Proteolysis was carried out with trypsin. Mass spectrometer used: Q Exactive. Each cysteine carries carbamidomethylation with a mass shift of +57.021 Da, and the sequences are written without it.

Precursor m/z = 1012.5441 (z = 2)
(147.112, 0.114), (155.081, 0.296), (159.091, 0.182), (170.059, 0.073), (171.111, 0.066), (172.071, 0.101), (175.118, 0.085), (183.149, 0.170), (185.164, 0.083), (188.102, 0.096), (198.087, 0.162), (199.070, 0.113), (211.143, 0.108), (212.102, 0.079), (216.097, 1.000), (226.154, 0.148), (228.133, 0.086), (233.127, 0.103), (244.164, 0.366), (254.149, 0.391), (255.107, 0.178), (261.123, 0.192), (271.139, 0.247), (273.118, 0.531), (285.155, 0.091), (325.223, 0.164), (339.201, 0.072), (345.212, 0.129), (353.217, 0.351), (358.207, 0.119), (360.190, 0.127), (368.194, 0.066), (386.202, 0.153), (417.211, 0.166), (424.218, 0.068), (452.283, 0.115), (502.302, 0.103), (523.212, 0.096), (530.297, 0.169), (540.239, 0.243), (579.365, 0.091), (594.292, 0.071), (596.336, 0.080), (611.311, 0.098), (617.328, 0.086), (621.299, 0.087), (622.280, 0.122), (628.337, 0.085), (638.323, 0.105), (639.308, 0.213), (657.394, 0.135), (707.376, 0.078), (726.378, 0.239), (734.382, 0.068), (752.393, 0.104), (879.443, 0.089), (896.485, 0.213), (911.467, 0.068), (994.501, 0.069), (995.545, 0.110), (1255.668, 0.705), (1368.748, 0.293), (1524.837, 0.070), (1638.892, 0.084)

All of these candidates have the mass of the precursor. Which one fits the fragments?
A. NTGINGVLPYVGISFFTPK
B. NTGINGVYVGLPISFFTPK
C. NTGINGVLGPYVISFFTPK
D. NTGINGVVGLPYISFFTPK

NTGINGVLPYVGISFFTPK, listed as A.

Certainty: near certain
Annotated peaks: 147.11 y(1); 171.11 GI internal; 172.07 NG internal; 183.15 LP-CO internal; 188.10 a(2); 198.09 b(2)-H2O; 199.07 b(2)-NH3; 211.14 LP internal; 216.10 b(2); 226.15 y(2)-H2O; 228.13 IN internal; 233.13 PY-CO internal; 244.16 y(2); 255.11 b(3)-H2O; 261.12 PY internal; 271.14 NGV internal; 273.12 b(3); 285.16 GIN internal; 345.21 y(3); 358.21 a(4); 360.19 PYV internal; 368.19 b(4)-H2O; 386.20 b(4); 417.21 PYVG internal; 530.30 PYVGI internal; 540.24 b(6)-NH3; 617.33 PYVGIS internal; 628.34 y(11)^2; 638.32 b(7)-H2O; 639.31 b(7)-NH3; 726.38 y(6); 752.39 b(8)-NH3; 896.49 y(8); 995.55 y(9); 1255.67 y(11); 1368.75 y(12); 1524.84 y(14); 1638.89 y(15)